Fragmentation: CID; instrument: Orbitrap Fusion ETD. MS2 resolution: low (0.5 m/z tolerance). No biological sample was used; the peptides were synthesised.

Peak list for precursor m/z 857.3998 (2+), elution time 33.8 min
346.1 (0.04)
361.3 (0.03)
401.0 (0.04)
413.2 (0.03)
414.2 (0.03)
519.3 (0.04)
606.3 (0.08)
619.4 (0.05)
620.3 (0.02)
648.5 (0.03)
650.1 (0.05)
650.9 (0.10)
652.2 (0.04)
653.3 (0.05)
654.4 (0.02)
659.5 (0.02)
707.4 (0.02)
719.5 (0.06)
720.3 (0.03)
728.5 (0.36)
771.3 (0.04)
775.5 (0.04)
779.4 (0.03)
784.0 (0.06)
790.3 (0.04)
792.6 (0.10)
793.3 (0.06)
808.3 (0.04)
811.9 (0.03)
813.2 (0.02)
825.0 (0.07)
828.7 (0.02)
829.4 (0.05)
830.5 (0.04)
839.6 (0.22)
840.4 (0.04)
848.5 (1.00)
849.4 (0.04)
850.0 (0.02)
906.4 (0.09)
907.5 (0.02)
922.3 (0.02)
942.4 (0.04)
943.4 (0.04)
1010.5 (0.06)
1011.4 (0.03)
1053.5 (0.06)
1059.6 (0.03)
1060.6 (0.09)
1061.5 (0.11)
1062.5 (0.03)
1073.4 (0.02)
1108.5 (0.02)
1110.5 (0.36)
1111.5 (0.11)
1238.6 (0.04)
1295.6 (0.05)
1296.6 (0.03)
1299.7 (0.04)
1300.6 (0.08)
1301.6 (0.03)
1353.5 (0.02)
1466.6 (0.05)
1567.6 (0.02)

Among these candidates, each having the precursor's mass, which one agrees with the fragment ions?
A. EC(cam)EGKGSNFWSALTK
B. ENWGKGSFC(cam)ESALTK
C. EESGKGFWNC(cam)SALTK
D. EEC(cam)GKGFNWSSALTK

Option D: EEC(cam)GKGFNWSSALTK. How many b and y ions does each candidate match? 13 for A, 10 for B, 10 for C and 19 for D.

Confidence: 0.99
Fragment matches: y3 (361.3), y5 (519.3), y6 (606.3), y12^2 (648.5), y13^2 (728.5), b7-18 (790.3), y14^2 or y7 (792.6), b7 (808.3), parent-18^2 (848.5), y8 (906.4), y8 isotope (907.5), b8 (922.3), y9 (1053.5), b9 (1108.5), y10 (1110.5), y10 isotope (1111.5), y11 (1238.6), y12 (1295.6), y12 isotope (1296.6), b12 (1353.5), b13 (1466.6)